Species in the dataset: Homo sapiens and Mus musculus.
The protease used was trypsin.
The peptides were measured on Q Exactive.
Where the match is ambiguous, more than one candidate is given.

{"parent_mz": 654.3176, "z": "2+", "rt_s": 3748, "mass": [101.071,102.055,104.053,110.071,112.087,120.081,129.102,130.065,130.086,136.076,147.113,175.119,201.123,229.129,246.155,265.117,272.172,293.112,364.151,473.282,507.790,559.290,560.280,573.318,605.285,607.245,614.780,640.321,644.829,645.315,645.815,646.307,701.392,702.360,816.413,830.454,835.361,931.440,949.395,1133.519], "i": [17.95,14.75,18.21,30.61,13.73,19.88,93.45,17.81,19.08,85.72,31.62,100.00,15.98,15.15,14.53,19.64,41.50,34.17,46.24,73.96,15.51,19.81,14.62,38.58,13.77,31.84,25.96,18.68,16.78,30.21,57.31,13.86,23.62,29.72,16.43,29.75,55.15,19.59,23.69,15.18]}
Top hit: YGRDDIDNIAR (0.99)
Modified residues: none; Mass error: -4.5 ppm; Precursor neutral mass: 1306.621 Da; Stretches of unproven order: Y1-R3, I6-D7
Peak labels:
175.119  y1
136.076  Imm-Y
473.282  y4
835.361  b7
607.245  b5
645.315  p-18^2+
949.395  b8
701.392  y6
931.440  y8
816.413  y7
1133.519  b10
229.129  y2-17
246.155  y2
112.087  Imm-R-17